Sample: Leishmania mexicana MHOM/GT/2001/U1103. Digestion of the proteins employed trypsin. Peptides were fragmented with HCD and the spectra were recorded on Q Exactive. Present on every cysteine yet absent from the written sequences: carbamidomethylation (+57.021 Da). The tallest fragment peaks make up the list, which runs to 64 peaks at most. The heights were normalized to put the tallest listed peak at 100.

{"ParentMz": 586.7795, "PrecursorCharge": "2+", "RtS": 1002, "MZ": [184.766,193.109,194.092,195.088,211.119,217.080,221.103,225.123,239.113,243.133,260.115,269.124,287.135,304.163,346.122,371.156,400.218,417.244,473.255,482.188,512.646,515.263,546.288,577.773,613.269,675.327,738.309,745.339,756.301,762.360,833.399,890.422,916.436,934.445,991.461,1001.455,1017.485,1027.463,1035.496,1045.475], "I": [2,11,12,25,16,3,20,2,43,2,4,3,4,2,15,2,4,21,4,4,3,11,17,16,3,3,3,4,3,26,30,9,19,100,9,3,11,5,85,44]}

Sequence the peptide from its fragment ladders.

Neutral precursor mass: 1171.544 Da, from m/z 586.7795 at charge 2+.

y series read C-terminus first; origin at water plus a proton (19.018):
y2 304.163: +285.145 = tentatively E + R, or V + W, order unknown
y3 417.244: +113.081 = L/I
y4 546.288: +129.044 = E
y5 675.327: +129.039 = E
y6 762.360: +87.033 = S
y7 833.399: +71.039 = A
y8 934.445: +101.046 = T
y9 1035.496: +101.051 = T
From the last y ion to the whole peptide (MH+): 137.06 = H

Combined: HTTASEEL<285.145>. These steps give only the mass of each gap. Leu and Ile weigh the same, so both are written L.

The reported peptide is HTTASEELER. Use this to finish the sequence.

Gap 285.145 -> ER (285.144)
Whole peptide: calculated 1171.547 Da, measured 1171.544.

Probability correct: 99%
Peak labels: 211.119 is a2, 217.080 is internal SE, 221.103 is b2-H2O, 225.123 is internal EL-H2O, 239.113 is b2, 243.133 is internal EL, 287.135 is y2-NH3, 304.163 is y2, 346.122 is internal SEE, 400.218 is y3-NH3, 417.244 is y3, 546.288 is y4, 577.773 is precursor-H2O(2+), 675.327 is y5, 738.309 is b7-H2O, 745.339 is y6-NH3, 762.360 is y6, 833.399 is y7, 916.436 is y8-H2O, 934.445 is y8, 1017.485 is y9-H2O, 1035.496 is y9